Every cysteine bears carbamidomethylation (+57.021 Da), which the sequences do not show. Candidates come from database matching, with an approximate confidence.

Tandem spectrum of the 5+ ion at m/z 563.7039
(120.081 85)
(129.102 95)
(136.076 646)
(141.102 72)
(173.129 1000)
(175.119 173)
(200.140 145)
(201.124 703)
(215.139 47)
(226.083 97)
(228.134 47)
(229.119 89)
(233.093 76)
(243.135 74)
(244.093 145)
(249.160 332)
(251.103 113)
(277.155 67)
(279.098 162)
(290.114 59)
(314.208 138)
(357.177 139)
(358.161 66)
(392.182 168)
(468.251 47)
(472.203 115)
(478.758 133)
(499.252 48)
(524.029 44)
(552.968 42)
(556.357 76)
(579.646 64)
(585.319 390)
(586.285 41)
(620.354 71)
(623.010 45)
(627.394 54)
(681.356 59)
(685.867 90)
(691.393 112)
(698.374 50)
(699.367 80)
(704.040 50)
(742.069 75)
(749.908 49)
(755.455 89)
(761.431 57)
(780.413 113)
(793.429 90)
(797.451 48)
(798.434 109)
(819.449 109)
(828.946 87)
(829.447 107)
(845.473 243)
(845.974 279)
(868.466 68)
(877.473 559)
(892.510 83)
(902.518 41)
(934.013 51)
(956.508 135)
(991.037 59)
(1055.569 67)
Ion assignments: y1+ +R (175.119), y5+ (620.354), y6+ +A (691.393), y7+ +Q (819.449), y8+ +H (956.508), y8++ (478.758), y9+ +V (1055.569), y12++ +DSI (685.867), y13++ +K (749.908), y14++ +S (793.429), y15++ +A (828.946), y15+++ (552.968), y16++ +P (877.473), y16+++ (585.319), y17++ +L (934.013), y17+++ (623.010), y18++ +N (991.037), y19+++ +E (704.040), b2+ +SL (201.124), b3+ +L (314.208), y3-NH3++ (200.140), y5-CH4SO+ (556.357), y6-CH4SO+ (627.394), y7-CH4SO+ (755.455), y8-CH4SO+ (892.510), y14-CH4SO++ (761.431), y16-CH4SO++ (845.473), y16-H2O++ (868.466), a2+ (173.129), internal LE-CO (215.139), internal EN-H2O (226.083), internal NL (228.134), internal DL (229.119), internal LE (243.135), internal EN (244.093), internal LY-CO (249.160), internal YD-CO (251.103), internal LY (277.155), internal YD (279.098), internal LEN (357.177), internal DLE (358.161), internal LYD (392.182), internal DLEN (472.203), internal PASKD (499.252), internal PASKDS (586.285), Y immonium (136.076), y15++ 13C (829.447), y16-CH4SO++ 13C (845.974)
Best hit: SLLYDLENLPASKDSIVHQAGM(+15.99)LKR (firm, 99%)
Modified residues: oxidation on M22 | Monoisotopic mass: 2813.4746 Da | Explained intensity: 87%

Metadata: Sample origin: Homo sapiens. Conditions of this sample: clinical group: histologically normal; time: adult; material: natural killer cells; extract: basic reversed-phase peptide fractionation; method: basic reversed-phase fractionation, LTQ Orbitrap Elite; fraction: 24. MS/MS fragmentation: HCD.